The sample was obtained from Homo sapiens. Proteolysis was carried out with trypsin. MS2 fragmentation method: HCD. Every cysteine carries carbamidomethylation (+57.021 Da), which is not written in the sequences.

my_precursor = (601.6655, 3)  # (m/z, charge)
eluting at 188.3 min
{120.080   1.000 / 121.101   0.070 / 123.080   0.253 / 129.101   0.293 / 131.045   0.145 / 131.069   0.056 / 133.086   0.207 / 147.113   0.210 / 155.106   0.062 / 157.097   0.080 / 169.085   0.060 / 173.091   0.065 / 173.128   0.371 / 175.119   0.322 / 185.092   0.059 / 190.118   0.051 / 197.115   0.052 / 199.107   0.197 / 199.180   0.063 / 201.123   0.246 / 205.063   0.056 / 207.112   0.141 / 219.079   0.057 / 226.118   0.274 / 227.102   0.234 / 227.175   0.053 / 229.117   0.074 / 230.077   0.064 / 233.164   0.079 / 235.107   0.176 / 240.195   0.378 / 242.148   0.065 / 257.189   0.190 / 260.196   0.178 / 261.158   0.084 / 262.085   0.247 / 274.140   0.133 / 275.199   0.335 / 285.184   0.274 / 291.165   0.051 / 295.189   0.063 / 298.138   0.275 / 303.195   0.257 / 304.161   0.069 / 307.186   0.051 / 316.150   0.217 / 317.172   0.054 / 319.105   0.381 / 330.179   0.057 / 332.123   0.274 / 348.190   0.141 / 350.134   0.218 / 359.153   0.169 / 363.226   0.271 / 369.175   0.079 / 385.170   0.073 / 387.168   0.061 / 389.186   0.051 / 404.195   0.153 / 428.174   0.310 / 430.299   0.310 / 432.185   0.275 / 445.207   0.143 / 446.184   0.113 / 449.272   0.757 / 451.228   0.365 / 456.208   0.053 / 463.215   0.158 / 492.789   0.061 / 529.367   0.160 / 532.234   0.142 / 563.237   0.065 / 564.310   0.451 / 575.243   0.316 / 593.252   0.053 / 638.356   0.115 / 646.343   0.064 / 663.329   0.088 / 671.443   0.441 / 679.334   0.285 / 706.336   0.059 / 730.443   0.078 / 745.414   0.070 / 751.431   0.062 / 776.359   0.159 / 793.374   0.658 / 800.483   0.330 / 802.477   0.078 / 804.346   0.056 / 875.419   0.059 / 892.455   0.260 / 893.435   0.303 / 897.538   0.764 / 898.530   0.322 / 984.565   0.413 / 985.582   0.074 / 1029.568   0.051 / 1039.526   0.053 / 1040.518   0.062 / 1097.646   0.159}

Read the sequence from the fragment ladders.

The precursor, m/z 601.6655 with charge state 3+, has neutral mass 1801.975 Da.

Series: y; read from: C-terminus; start: water plus a proton (19.018):
y1 147.113: +128.095 = K
y2 260.196: +113.083 = L/I
y4 430.299: +170.103 = a gap that fits A + V, or G + L/I (order open)
y5 529.367: +99.068 = V
y7 671.443: +142.076 = a gap consistent with A + A
y8 800.483: +129.040 = E
y9 897.538: +97.055 = P
y10 984.565: +87.027 = S
y11 1097.646: +113.081 = L/I
From: last y ion; to: whole peptide (MH+); difference: 705.34 = an unread stretch

Take a proton (1.007) as the start and read the b series from the N-terminus:
b1 131.045: +130.038 = S with the terminal +43.01
b3 359.153: +228.108 = a gap that fits D + L/I, or E + V, or M + P (order open)
b4 446.184: +87.031 = S
b5 593.252: +147.068 = F
b6 706.336: +113.084 = L/I

Result: [Carbamyl]-S[228.108 Da]SFLLSPE[142.076 Da]V[170.103 Da]LK, incomplete where a mass is shown. L = Leu or Ile.

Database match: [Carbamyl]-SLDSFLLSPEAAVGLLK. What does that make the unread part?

228.108: LD, 228.111 by calculation
142.076: AA, 142.074 by calculation
170.103: GL, 170.106 by calculation
Calculated mass 1801.983 Da; observed 1801.975 Da.

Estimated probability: 99%
Annotation: 120.08 (imm. F), 129.10 (y1-H2O+), 131.05 (b1+), 147.11 (y1+), 226.12 (b2-H2O+), 242.15 (AAV internal), 260.20 (y2+), 298.14 (PEA internal), 316.15 (LDS internal), 330.18 (SFL-H2O internal), 332.12 (DSF-H2O internal), 348.19 (SFL internal), 350.13 (DSF internal), 359.15 (b3+), 369.18 (PEAA internal), 385.17 (SPEA internal), 428.17 (b4-H2O+), 430.30 (y4+), 446.18 (b4+), 449.27 (y9++), 463.22 (LDSF internal), 492.79 (y10++), 529.37 (y5+), 575.24 (b5-H2O+), 593.25 (b5+), 671.44 (y7+), 706.34 (b6+), 800.48 (y8+), 897.54 (y9+), 984.57 (y10+), 1097.65 (y11+)